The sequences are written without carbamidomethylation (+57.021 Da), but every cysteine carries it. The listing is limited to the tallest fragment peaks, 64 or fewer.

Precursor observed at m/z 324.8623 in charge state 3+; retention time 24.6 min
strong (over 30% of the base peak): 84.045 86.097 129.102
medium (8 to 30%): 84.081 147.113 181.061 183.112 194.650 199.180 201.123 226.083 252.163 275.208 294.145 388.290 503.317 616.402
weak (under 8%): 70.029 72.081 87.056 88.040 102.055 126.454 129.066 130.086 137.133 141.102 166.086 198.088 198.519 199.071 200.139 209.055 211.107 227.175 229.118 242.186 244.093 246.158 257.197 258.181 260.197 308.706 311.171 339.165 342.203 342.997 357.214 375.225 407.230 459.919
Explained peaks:
* 72.081 = V immonium
* 84.045 = E-18 immonium
* 84.081 = K-17 immonium
* 86.097 = L/I immonium
* 88.040 = D immonium
* 102.055 = a1
* 129.066 = internal-GA
* 129.102 = y1-18
* 130.086 = y1-17
* 147.113 = y1
* 194.650 = y3^2
* 201.123 = a2
* 211.107 = b2-18
* 229.118 = b2
* 242.186 = internal-LK
* 252.163 = y4^2
* 257.197 = y2-18
* 258.181 = y2-17
* 275.208 = y2
* 308.706 = y5^2
* 339.165 = b4-18
* 342.203 = internal-LDL
* 357.214 = internal-DLK
* 388.290 = y3
* 503.317 = y4
* 616.402 = y5
Peptide candidates:
#1 EVGALDLKK | possible
#2 EVGLADLKK | unlikely
The peaks leave doubt about the order of one residue pair.

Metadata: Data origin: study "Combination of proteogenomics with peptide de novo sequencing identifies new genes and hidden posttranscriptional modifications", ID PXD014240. Source species: Sordaria macrospora. Experimental condition: strain: R19027 (wild type); genotype: wild type; genome: PRJNA391581; material: mycelium; time: 7 days; medium: BMM liquid medium; method: trypsin digestion, pH 8. Digestion: trypsin.